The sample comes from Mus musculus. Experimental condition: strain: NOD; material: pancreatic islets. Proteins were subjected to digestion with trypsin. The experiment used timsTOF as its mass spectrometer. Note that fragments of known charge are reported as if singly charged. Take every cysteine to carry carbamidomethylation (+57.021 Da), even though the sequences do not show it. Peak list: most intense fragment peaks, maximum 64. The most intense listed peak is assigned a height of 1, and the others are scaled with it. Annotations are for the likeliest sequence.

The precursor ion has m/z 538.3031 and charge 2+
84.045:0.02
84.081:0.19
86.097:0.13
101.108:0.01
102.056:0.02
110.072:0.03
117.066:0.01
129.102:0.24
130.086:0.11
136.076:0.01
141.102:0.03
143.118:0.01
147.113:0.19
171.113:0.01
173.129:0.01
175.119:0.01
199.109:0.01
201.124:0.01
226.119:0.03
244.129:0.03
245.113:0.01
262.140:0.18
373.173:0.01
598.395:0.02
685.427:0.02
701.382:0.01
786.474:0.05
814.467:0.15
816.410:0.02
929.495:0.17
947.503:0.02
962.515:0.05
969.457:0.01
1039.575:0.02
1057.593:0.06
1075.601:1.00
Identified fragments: y(1) +K (147.113); y(2) +D (262.140); y(9) (962.515); b(2) +LG (171.113); b(6) (598.395); b(7) +S (685.427); b(8) +E (814.467); b(9) +D (929.495); y(1)-H2O (129.102); y(1)-NH3 (130.086); y(2)-H2O (244.129); y(2)-NH3 (245.113); y(3)-H2O (373.173); a(2) (143.118); a(8) (786.474); parent (1075.601); immonium E-H2O (84.045); immonium K-NH3 (84.081); immonium L/I (86.097); immonium K (101.108); immonium E (102.056)
Proposed sequence: LGGK(me3)LSSEDK
P(correct): 0.85
Other possibilities: none in contention
Modifications: trimethylation on K4
Theoretical neutral mass: 1074.5921 Da
Error: -0.4 ppm
Cleavages seen: 6 of 9
Species: Mus musculus
Measured neutral mass: 1074.592 Da
Order not shown by the fragments: G3-S6